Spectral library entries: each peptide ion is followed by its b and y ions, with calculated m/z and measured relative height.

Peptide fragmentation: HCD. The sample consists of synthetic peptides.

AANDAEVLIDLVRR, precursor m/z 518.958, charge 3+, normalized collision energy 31
MZ=143.0815 | relInt=16 | ann=b2+
MZ=175.1190 | relInt=4 | ann=y1+
MZ=257.1244 | relInt=2 | ann=b3+
MZ=272.1899 | relInt=4 | ann=y4++
MZ=372.1514 | relInt=3 | ann=b4+
MZ=386.2454 | relInt=2 | ann=y6++
MZ=442.7874 | relInt=10 | ann=y7++
MZ=443.1885 | relInt=1 | ann=b5+
MZ=492.3217 | relInt=18 | ann=y8++
MZ=543.3726 | relInt=6 | ann=y4+
MZ=556.8430 | relInt=23 | ann=y9++
MZ=592.3615 | relInt=43 | ann=y10++
MZ=649.8750 | relInt=41 | ann=y11++
MZ=658.3995 | relInt=2 | ann=y5+
MZ=706.8964 | relInt=100 | ann=y12++
MZ=742.4150 | relInt=18 | ann=y13++

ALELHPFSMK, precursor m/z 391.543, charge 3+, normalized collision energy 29
MZ=147.1128 | relInt=25 | ann=y1+
MZ=185.1284 | relInt=15 | ann=b2+
MZ=278.1533 | relInt=10 | ann=y2+
MZ=305.1569 | relInt=6 | ann=y5++
MZ=365.1853 | relInt=21 | ann=y3+
MZ=373.6863 | relInt=25 | ann=y6++
MZ=430.2284 | relInt=3 | ann=y7++
MZ=494.7497 | relInt=5 | ann=y8++
MZ=512.2537 | relInt=16 | ann=y4+
MZ=551.2917 | relInt=2 | ann=y9++
MZ=609.3065 | relInt=100 | ann=y5+
MZ=746.3654 | relInt=10 | ann=y6+
MZ=859.4495 | relInt=3 | ann=y7+

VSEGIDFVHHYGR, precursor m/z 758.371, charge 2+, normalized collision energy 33
MZ=175.1190 | relInt=25 | ann=y1+
MZ=187.1077 | relInt=21 | ann=b2+
MZ=232.1404 | relInt=26 | ann=y2+
MZ=373.1718 | relInt=18 | ann=b4+
MZ=395.2037 | relInt=51 | ann=y3+
MZ=458.2328 | relInt=17 | ann=y7++
MZ=486.2558 | relInt=4 | ann=b5+
MZ=515.7463 | relInt=17 | ann=y8++
MZ=532.2626 | relInt=83 | ann=y4+
MZ=572.2883 | relInt=8 | ann=y9++
MZ=600.7991 | relInt=38 | ann=y10++
MZ=665.3204 | relInt=26 | ann=y11++
MZ=669.3216 | relInt=100 | ann=y5+
MZ=708.8364 | relInt=50 | ann=y12++
MZ=748.3512 | relInt=7 | ann=b7+
MZ=768.3900 | relInt=43 | ann=y6+
MZ=847.4196 | relInt=4 | ann=b8+
MZ=915.4584 | relInt=52 | ann=y7+
MZ=984.4785 | relInt=9 | ann=b9+
MZ=1030.4854 | relInt=83 | ann=y8+
MZ=1121.5375 | relInt=7 | ann=b10+
MZ=1143.5695 | relInt=14 | ann=y9+
MZ=1200.5908 | relInt=33 | ann=y10+
MZ=1284.6007 | relInt=3 | ann=b11+
MZ=1329.6334 | relInt=12 | ann=y11+
MZ=1341.6222 | relInt=4 | ann=b12+
MZ=1416.6655 | relInt=9 | ann=y12+

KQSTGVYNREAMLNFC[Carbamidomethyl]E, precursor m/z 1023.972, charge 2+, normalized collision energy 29
MZ=148.0604 | relInt=13 | ann=y1+
MZ=257.1608 | relInt=25 | ann=b2+
MZ=308.0911 | relInt=100 | ann=y2+
MZ=344.1928 | relInt=12 | ann=b3+
MZ=445.2405 | relInt=8 | ann=b4+
MZ=455.1595 | relInt=39 | ann=y3+
MZ=502.2620 | relInt=4 | ann=b5+
MZ=569.2025 | relInt=19 | ann=y4+
MZ=601.3304 | relInt=19 | ann=b6+
MZ=617.8124 | relInt=9 | ann=b11++
MZ=682.2865 | relInt=11 | ann=y5+
MZ=683.3326 | relInt=23 | ann=b12++
MZ=739.8746 | relInt=35 | ann=b13++
MZ=764.3937 | relInt=10 | ann=b7+
MZ=796.8961 | relInt=90 | ann=b14++
MZ=813.3270 | relInt=6 | ann=y6+
MZ=870.4303 | relInt=58 | ann=b15++
MZ=878.4366 | relInt=6 | ann=b8+
MZ=950.4456 | relInt=41 | ann=b16++
MZ=959.9247 | relInt=14 | ann=y16++
MZ=1034.5377 | relInt=9 | ann=b9+
MZ=1163.5803 | relInt=8 | ann=b10+
MZ=1169.5078 | relInt=5 | ann=y9+
MZ=1234.6174 | relInt=10 | ann=b11+
MZ=1283.5507 | relInt=12 | ann=y10+
MZ=1365.6580 | relInt=16 | ann=b12+
MZ=1446.6140 | relInt=19 | ann=y11+
MZ=1478.7421 | relInt=10 | ann=b13+
MZ=1592.7849 | relInt=5 | ann=b14+
MZ=1602.7040 | relInt=4 | ann=y13+

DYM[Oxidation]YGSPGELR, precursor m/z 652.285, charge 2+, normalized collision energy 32
MZ=175.1190 | relInt=13 | ann=y1+
MZ=279.0975 | relInt=17 | ann=b2+
MZ=286.1635 | relInt=5 | ann=y5++
MZ=288.2030 | relInt=23 | ann=y2+
MZ=417.2456 | relInt=2 | ann=y3+
MZ=426.1329 | relInt=50 | ann=b3+
MZ=474.2671 | relInt=4 | ann=y4+
MZ=513.2397 | relInt=4 | ann=y9++
MZ=571.3198 | relInt=70 | ann=y5+
MZ=646.2177 | relInt=2 | ann=b5+
MZ=658.3519 | relInt=26 | ann=y6+
MZ=715.3734 | relInt=100 | ann=y7+
MZ=878.4366 | relInt=98 | ann=y8+
MZ=1025.4720 | relInt=9 | ann=y9+

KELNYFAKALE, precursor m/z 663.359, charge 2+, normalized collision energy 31
MZ=148.0604 | relInt=47 | ann=y1+
MZ=258.1448 | relInt=18 | ann=b2+
MZ=261.1445 | relInt=49 | ann=y2+
MZ=332.1816 | relInt=8 | ann=y3+
MZ=371.2289 | relInt=19 | ann=b3+
MZ=460.2766 | relInt=32 | ann=y4+
MZ=485.2718 | relInt=6 | ann=b4+
MZ=497.7715 | relInt=5 | ann=b8++
MZ=531.3137 | relInt=33 | ann=y5+
MZ=533.2900 | relInt=100 | ann=b9++
MZ=589.8320 | relInt=69 | ann=b10++
MZ=648.3351 | relInt=21 | ann=b5+
MZ=678.3821 | relInt=23 | ann=y6+
MZ=795.4036 | relInt=21 | ann=b6+
MZ=841.4454 | relInt=15 | ann=y7+
MZ=866.4407 | relInt=53 | ann=b7+
MZ=955.4883 | relInt=17 | ann=y8+
MZ=994.5356 | relInt=29 | ann=b8+
MZ=1065.5728 | relInt=31 | ann=b9+
MZ=1068.5724 | relInt=21 | ann=y9+
MZ=1178.6569 | relInt=5 | ann=b10+
MZ=1197.6150 | relInt=14 | ann=y10+

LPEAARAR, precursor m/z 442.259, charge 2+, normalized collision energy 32
MZ=175.1190 | relInt=27 | ann=y1+
MZ=211.1441 | relInt=6 | ann=b2+
MZ=272.6693 | relInt=12 | ann=y5++
MZ=337.1906 | relInt=5 | ann=y6++
MZ=340.1867 | relInt=3 | ann=b3+
MZ=385.7170 | relInt=100 | ann=y7++
MZ=402.2572 | relInt=2 | ann=y3+
MZ=473.2943 | relInt=4 | ann=y4+
MZ=544.3314 | relInt=9 | ann=y5+
MZ=638.3621 | relInt=2 | ann=b6+
MZ=673.3740 | relInt=11 | ann=y6+
MZ=709.3992 | relInt=5 | ann=b7+
MZ=770.4268 | relInt=10 | ann=y7+

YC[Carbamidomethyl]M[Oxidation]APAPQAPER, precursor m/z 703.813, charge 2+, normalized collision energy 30
MZ=175.1190 | relInt=3 | ann=y1+
MZ=324.1013 | relInt=24 | ann=b2+
MZ=349.1850 | relInt=3 | ann=y6++
MZ=401.2143 | relInt=10 | ann=y3+
MZ=433.2299 | relInt=3 | ann=y8++
MZ=468.7485 | relInt=1 | ann=y9++
MZ=471.1367 | relInt=16 | ann=b3+
MZ=472.2514 | relInt=5 | ann=y4+
MZ=542.1738 | relInt=9 | ann=b4+
MZ=542.2662 | relInt=1 | ann=y10++
MZ=622.2816 | relInt=3 | ann=y11++
MZ=639.2265 | relInt=1 | ann=b5+
MZ=697.3628 | relInt=24 | ann=y6+
MZ=710.2637 | relInt=3 | ann=b6+
MZ=768.3999 | relInt=4 | ann=y7+
MZ=865.4526 | relInt=100 | ann=y8+
MZ=936.4897 | relInt=26 | ann=y9+
MZ=1006.4121 | relInt=2 | ann=b9+
MZ=1083.5251 | relInt=17 | ann=y10+

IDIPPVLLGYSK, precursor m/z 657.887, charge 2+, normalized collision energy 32
MZ=147.1128 | relInt=2 | ann=y1+
MZ=229.1183 | relInt=19 | ann=b2+
MZ=234.1448 | relInt=3 | ann=y2+
MZ=342.2024 | relInt=3 | ann=b3+
MZ=438.7631 | relInt=12 | ann=y8++
MZ=439.2551 | relInt=4 | ann=b4+
MZ=454.2296 | relInt=4 | ann=y4+
MZ=487.2895 | relInt=100 | ann=y9++
MZ=567.3137 | relInt=4 | ann=y5+
MZ=680.3978 | relInt=6 | ann=y6+
MZ=779.4662 | relInt=3 | ann=y7+
MZ=876.5189 | relInt=28 | ann=y8+
MZ=973.5717 | relInt=58 | ann=y9+
MZ=1086.6558 | relInt=3 | ann=y10+
MZ=1201.6827 | relInt=3 | ann=y11+

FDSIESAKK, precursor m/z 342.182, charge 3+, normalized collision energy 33
MZ=147.1128 | relInt=48 | ann=y1+
MZ=217.1421 | relInt=4 | ann=y4++
MZ=263.1026 | relInt=35 | ann=b2+
MZ=275.2078 | relInt=44 | ann=y2+
MZ=338.2054 | relInt=4 | ann=y6++
MZ=346.2449 | relInt=23 | ann=y3+
MZ=350.1347 | relInt=14 | ann=b3+
MZ=433.2769 | relInt=62 | ann=y4+
MZ=562.3195 | relInt=100 | ann=y5+
MZ=675.4036 | relInt=27 | ann=y6+
MZ=762.4356 | relInt=5 | ann=y7+

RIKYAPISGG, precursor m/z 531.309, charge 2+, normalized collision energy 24
MZ=133.0608 | relInt=3 | ann=y2+
MZ=220.0928 | relInt=30 | ann=y3+
MZ=270.1924 | relInt=2 | ann=b2+
MZ=333.1768 | relInt=1 | ann=y4+
MZ=365.2239 | relInt=11 | ann=b6++
MZ=398.2874 | relInt=4 | ann=b3+
MZ=421.7660 | relInt=100 | ann=b7++
MZ=430.2296 | relInt=22 | ann=y5+
MZ=465.2820 | relInt=57 | ann=b8++
MZ=493.7927 | relInt=24 | ann=b9++
MZ=501.2667 | relInt=6 | ann=y6+
MZ=561.3508 | relInt=6 | ann=b4+
MZ=632.3879 | relInt=25 | ann=b5+
MZ=664.3301 | relInt=1 | ann=y7+
MZ=842.5247 | relInt=23 | ann=b7+
MZ=929.5567 | relInt=1 | ann=b8+

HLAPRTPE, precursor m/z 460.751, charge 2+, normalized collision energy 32
MZ=245.1132 | relInt=8 | ann=y2+
MZ=251.1503 | relInt=46 | ann=b2+
MZ=288.1743 | relInt=2 | ann=b5++
MZ=322.1874 | relInt=5 | ann=b3+
MZ=346.1609 | relInt=2 | ann=y3+
MZ=502.2620 | relInt=2 | ann=y4+
MZ=599.3148 | relInt=29 | ann=y5+
MZ=670.3519 | relInt=100 | ann=y6+
MZ=783.4359 | relInt=61 | ann=y7+

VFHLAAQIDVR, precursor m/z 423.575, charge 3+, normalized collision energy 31
MZ=175.1190 | relInt=17 | ann=y1+
MZ=251.6528 | relInt=3 | ann=y4++
MZ=274.1874 | relInt=100 | ann=y2+
MZ=284.6657 | relInt=2 | ann=b5++
MZ=320.1843 | relInt=2 | ann=b6++
MZ=384.2030 | relInt=26 | ann=b3+
MZ=389.2143 | relInt=49 | ann=y3+
MZ=497.2871 | relInt=13 | ann=b4+
MZ=502.2984 | relInt=32 | ann=y4+
MZ=568.3242 | relInt=22 | ann=b5+
MZ=630.3569 | relInt=7 | ann=y5+
MZ=639.3613 | relInt=19 | ann=b6+
MZ=701.3940 | relInt=2 | ann=y6+
MZ=767.4199 | relInt=8 | ann=b7+
MZ=772.4312 | relInt=3 | ann=y7+
MZ=885.5153 | relInt=2 | ann=y8+

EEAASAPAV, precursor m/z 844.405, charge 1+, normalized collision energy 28
MZ=189.1234 | relInt=3 | ann=y2+
MZ=259.0925 | relInt=7 | ann=b2+
MZ=286.1761 | relInt=100 | ann=y3+
MZ=330.1296 | relInt=18 | ann=b3+
MZ=357.2133 | relInt=21 | ann=y4+
MZ=401.1667 | relInt=12 | ann=b4+
MZ=444.2453 | relInt=2 | ann=y5+
MZ=488.1987 | relInt=13 | ann=b5+
MZ=559.2358 | relInt=22 | ann=b6+
MZ=586.3195 | relInt=1 | ann=y7+
MZ=656.2886 | relInt=1 | ann=b7+
MZ=727.3257 | relInt=1 | ann=b8+